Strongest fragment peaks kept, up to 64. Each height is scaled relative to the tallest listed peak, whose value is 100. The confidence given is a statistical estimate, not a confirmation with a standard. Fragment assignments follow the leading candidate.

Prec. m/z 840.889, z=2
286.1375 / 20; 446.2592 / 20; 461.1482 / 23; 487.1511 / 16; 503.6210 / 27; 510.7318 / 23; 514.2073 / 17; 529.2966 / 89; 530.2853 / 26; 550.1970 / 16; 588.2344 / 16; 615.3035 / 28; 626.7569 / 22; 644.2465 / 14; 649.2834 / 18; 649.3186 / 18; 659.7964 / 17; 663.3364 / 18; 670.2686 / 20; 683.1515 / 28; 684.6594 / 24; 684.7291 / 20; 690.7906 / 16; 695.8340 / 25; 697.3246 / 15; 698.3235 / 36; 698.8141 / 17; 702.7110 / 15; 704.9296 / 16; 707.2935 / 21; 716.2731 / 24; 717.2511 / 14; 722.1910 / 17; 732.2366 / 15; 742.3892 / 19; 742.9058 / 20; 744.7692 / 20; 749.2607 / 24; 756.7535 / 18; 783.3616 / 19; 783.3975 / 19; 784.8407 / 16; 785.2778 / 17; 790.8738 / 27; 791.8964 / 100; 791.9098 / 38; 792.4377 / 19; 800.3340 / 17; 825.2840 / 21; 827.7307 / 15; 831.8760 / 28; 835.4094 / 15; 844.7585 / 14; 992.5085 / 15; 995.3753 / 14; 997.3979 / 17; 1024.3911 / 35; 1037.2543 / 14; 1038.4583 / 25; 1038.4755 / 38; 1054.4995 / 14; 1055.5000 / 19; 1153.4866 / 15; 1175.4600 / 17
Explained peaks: 529.2966 y5; 698.3235 y12²⁺; 286.1375 b3 +GVE; 550.1970 b5 +PS[Phospho]; 1024.3911 b9; 649.3186 y12-H3PO4²⁺; 716.2731 b7-H3PO4; 1054.4995 b10-H3PO4; 791.8964 p-H3PO4²⁺; 831.8760 p-H2O²⁺
Proposed peptide: GVEPS[Phospho]PS[Phospho]PIKPGDIK
Confidence in the match: high
Runners-up: none in contention
Share of listed intensity explained: 26%
Backbone bonds with an ion: 4 of 14
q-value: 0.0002
Protein: Ubiquitin recognition factor in ER-associated degradation protein 1 (UFD1, Q92890)
Precursor neutral mass: 1679.763 Da
Order not fixed by the main ion series: G1-E3, P4-S5, P6-I9, P11-K15

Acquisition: Source species: Homo sapiens. Sample conditions: strain: HEK293T; material: cell lysate; extract: TiO2 phosphopeptide enrichment. Proteins were proteolysed with trypsin.